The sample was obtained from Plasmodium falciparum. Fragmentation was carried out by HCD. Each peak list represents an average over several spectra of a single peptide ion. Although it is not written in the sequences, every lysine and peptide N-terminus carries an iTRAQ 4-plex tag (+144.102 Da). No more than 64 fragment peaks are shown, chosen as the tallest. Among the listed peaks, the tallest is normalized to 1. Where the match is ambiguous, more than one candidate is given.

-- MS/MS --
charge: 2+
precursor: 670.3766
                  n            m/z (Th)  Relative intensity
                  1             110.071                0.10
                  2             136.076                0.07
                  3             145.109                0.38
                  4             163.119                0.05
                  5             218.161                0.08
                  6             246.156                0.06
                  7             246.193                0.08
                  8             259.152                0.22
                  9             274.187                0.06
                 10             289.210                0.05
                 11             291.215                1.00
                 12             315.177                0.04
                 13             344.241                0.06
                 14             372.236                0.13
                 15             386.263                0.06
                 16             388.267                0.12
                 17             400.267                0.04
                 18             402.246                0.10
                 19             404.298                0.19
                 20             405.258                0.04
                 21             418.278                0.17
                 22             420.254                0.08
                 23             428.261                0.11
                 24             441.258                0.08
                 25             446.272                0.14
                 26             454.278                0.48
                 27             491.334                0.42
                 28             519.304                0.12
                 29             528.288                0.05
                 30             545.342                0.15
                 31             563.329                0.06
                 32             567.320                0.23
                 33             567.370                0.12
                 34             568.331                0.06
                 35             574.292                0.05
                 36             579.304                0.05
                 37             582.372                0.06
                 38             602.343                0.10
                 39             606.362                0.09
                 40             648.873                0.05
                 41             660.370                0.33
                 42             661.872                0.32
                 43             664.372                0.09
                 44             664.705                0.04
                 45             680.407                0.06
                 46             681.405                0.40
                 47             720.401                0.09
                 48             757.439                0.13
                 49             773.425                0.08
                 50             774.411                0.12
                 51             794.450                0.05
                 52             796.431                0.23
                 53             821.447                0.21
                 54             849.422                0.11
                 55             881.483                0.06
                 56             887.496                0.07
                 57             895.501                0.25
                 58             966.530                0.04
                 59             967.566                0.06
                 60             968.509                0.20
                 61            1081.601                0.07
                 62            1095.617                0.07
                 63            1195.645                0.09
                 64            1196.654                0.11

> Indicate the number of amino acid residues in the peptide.
Length: 9 residues.

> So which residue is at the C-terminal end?
K, lysine.

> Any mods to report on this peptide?
No.

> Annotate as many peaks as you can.
291.215 = y1, 404.298 = y2, 491.334 = y3, 606.362 = y4, 720.401 = y5, 821.447 = y6, 968.509 = y7, 1081.601 = y8, 259.152 = b1, 372.236 = b2, 519.304 = b3, 849.422 = b6, 274.187 = y1-17, 602.343 = b4-18, 344.241 = a2, 145.109 = intact tag

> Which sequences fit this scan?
{"NLFTNDSLK": "very strong"}

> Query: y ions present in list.
y1, y2, y3, y4, y5, y6, y7 and y8.